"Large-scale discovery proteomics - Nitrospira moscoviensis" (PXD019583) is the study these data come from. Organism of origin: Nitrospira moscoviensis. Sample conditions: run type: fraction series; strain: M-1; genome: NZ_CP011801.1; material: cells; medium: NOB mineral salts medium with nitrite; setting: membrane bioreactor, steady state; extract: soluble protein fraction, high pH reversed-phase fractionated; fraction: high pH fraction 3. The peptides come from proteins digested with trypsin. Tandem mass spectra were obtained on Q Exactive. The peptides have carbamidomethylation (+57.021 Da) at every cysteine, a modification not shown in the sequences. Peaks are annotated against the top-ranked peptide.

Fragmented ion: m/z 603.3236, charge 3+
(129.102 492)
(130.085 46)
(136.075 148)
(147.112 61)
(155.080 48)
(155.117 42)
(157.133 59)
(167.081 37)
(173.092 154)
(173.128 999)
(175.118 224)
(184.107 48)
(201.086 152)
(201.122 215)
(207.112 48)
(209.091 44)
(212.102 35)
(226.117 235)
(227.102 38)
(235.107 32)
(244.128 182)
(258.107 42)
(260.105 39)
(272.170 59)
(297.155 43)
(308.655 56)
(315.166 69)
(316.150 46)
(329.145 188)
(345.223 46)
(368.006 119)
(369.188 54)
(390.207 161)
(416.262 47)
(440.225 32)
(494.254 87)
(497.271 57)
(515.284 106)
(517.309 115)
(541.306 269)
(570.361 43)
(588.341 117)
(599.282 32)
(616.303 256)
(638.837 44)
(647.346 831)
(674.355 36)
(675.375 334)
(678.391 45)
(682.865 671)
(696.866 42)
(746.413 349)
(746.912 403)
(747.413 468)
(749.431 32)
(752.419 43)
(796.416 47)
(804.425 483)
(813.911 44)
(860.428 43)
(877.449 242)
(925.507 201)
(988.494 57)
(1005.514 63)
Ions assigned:
173.128,a2
175.118,y1
201.122,b2
209.091,internal PE-H2O
227.102,internal PE
244.128,internal DK
308.655,y5^2+
315.166,internal DKA
316.150,b3
369.188,internal PDR
390.207,y3
440.225,internal APDR
497.271,b5-H2O
515.284,b5
541.306,y9^2+
599.282,y5-NH3
616.303,y5
638.837,y11-NH3^2+
647.346,y11^2+
674.355,y12-NH3^2+
678.391,internal PDRPIV
682.865,y12^2+
746.912,y13^2+
747.413,y13^2+ 13C
804.425,y14^2+
925.507,y8
Likeliest peptide: SLDKAPDRPIVPESQR
Confidence: confident, 99%
Not ruled out: none in contention
Chemical formula: C77H130N24O26
Theoretical neutral mass: 1806.9588 Da
Precursor error: -5.4 ppm
Share of listed intensity explained: 61%
Source protein: D-glycero-beta-D-manno-heptose 1-phosphate adenylyltransferase (rfaEb, A0A0K2GK64)
Protein positions: 65-80
Species: Nitrospira moscoviensis
Stretches of unproven order: S1-L2, P6-D7, P9-V11, P12-E13, S14-Q15
Apparently also in the isolation window: AEQMASATAGLR [z=2] - b2 201.086, b3 329.145, y3 345.223, y4 416.262, y5 517.309, y6 588.341, y7 675.375, y8 746.413, y9 877.449, y10 1005.514